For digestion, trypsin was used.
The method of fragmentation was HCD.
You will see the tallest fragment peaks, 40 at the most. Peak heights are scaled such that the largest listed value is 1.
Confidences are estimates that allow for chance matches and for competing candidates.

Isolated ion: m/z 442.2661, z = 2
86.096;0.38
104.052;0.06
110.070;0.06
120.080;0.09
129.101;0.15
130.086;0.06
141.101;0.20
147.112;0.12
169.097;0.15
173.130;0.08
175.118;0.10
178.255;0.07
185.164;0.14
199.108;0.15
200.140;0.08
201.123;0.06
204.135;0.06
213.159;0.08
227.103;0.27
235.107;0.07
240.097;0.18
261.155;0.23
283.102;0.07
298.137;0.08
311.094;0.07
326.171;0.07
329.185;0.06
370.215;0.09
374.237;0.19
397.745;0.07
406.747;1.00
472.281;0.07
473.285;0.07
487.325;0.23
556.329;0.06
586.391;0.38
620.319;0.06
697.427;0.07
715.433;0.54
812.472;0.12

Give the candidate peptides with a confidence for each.
APEVLLGGK [almost certain, 99%]

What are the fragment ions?
* 147.112 = y1
* 204.135 = y2
* 261.155 = y3
* 374.237 = y4
* 487.325 = y5
* 586.391 = y6
* 715.433 = y7
* 812.472 = y8
* 406.747 = y8 2+
* 169.097 = b2
* 298.137 = b3
* 129.101 = y1-H2O
* 130.086 = y1-NH3
* 697.427 = y7-H2O
* 397.745 = y8-H2O 2+
* 141.101 = a2
* 185.164 = int(VL-CO)
* 199.108 = int(PE-CO)
* 213.159 = int(VL)
* 227.103 = int(PE)
* 326.171 = int(PEV)
* 86.096 = L/I immonium